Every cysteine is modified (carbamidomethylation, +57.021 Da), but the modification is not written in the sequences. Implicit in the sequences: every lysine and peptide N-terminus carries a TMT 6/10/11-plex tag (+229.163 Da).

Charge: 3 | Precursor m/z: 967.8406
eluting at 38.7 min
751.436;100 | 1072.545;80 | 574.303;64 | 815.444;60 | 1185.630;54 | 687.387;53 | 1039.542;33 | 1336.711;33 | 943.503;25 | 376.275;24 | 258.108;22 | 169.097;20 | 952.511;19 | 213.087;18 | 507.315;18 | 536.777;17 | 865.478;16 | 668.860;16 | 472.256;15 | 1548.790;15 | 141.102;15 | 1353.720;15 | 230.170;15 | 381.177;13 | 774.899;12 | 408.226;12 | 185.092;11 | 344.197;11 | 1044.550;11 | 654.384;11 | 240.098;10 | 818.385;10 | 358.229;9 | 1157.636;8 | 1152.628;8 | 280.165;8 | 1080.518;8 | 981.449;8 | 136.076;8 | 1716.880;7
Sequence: QTDIQQELPAPDP[+15.9949]SLASNPFMK
ID confidence: secure
Modifications: oxidation on P13
Mass error: +0.1 ppm
Matched intensity: 85%
From protein: M3 family peptidase (EU348_13950, A0A411DPH5)
Matched peaks:
* 376.275 = y1
* 507.315 = y2
* 654.384 = y3
* 751.436 = y4
* 865.478 = y5
* 952.511 = y6
* 1336.711 = y10
* 668.860 = y10^2
* 1548.790 = y12
* 774.899 = y12^2
* 1716.880 = y14
* 358.229 = b1
* 574.303 = b3
* 687.387 = b4
* 815.444 = b5
* 943.503 = b6
* 1072.545 = b7
* 1185.630 = b8
* 1353.720 = b10
* 1044.550 = a7
* 1157.636 = a8
* 141.102 = PA-28 internal
* 169.097 = PA internal
* 185.092 = PD-28 internal
* 213.087 = PD internal
* 240.098 = QE-18 internal
* 258.108 = QE internal
* 381.177 = PAPD internal
* 230.170 = cleaved tag

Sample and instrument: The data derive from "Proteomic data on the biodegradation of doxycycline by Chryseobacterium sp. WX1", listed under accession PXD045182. Sample origin: Chryseobacterium sp. P567. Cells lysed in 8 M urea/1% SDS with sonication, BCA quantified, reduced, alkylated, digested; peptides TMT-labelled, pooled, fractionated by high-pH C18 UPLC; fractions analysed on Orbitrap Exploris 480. Conditions of this sample: strain: WX1; material: cells; time: 24 h; medium: doxycycline degradation medium. Protease: trypsin. The measurements used Orbitrap Exploris 480 as the mass spectrometer and HCD for fragmentation.